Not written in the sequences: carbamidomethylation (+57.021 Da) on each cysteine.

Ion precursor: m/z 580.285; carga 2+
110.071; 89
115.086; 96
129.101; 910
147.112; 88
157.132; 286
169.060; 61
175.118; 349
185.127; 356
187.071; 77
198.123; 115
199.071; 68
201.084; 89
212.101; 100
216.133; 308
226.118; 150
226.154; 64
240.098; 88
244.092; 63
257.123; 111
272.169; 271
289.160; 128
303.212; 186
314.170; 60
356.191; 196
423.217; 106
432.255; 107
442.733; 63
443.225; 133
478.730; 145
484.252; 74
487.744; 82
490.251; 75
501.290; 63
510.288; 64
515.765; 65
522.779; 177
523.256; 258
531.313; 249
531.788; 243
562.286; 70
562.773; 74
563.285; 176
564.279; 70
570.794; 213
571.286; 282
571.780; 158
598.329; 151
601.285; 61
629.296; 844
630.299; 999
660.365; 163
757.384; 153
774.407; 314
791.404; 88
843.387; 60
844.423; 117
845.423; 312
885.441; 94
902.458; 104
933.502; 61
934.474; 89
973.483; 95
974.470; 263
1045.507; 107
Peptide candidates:
- EGAQNEVEKR	99%
Modified residues: none; Formula: C46H78N16O19; Backbone bonds with an ion: 8 of 9; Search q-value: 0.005; From protein: ATPase family gene 2 protein homolog A (AFG2A, Q8NB90); Position in protein: 463-472; Organism: Homo sapiens; Observed mass: 1158.555 Da; Stretches of unproven order: E6-V7
Interpreted peaks: 169.06 b2-18, 175.12 y1, 187.07 b2, 240.10 b3-18, 257.12 int(GAQ), 303.21 y2, 432.26 y3, 442.73 y7-18(2+), 443.23 y7-17(2+), 515.77 y9(2+), 571.29 precursor-18(2+), 660.37 y5, 757.38 y6-17, 774.41 y6, 885.44 y7-17, 902.46 y7

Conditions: Sample species: Homo sapiens. RIPA lysis, anti-FLAG M2 bead immunoprecipitation, FASP trypsin digestion; nanoLC (C18, 60 min gradient) on Orbitrap Exploris 480 with FAIMS (-40/-60 V), DDA HCD, label-free. The sample: strain: A549; material: cell lysate immunoprecipitate; extract: anti-FLAG immunoprecipitation. Proteins were proteolysed with trypsin. Acquisition details: instrument Orbitrap Exploris 480, fragmentation HCD.